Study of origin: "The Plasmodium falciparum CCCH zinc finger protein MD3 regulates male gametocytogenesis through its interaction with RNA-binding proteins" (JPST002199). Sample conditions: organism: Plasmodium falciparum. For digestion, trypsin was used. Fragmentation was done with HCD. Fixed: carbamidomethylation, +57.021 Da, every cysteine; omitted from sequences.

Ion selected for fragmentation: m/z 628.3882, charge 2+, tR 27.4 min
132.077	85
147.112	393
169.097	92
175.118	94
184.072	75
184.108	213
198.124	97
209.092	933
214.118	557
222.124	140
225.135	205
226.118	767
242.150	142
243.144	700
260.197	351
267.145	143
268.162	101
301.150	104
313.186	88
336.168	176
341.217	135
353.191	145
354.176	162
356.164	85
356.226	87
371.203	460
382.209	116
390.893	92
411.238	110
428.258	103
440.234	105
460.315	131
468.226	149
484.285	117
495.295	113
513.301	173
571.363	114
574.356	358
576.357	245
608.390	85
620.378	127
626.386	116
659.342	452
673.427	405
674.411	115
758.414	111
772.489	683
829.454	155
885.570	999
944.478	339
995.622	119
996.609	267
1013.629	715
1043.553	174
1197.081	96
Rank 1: NKQIVVNSILK
Probability: 0.99
Elemental formula: C56H102N16O16
Theoretical neutral mass: 1254.7660 Da
Error: -3.3 ppm
Explained intensity: 61%
Backbone bonds with an ion: 9 of 10
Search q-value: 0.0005
Residues whose order the peaks leave open: S8-I9
Assigned peaks:
y(1) 147.11
y(2) 260.20
y(4) 460.32
y(5) 574.36
y(6) 673.43
y(7) 772.49
y(8) 885.57
y(9) 1013.63
y(10) 2+ 571.36
b(2) 243.14
b(3) 371.20
b(4) 484.29
y(9)-H2O 995.62
y(9)-NH3 996.61
b(2)-H2O 225.14
b(2)-NH3 226.12
b(3)-H2O 353.19
b(3)-NH3 354.18
int. VN 214.12
int. QI 242.15
int. VNS 301.15
int. VVN 313.19
int. QIV 341.22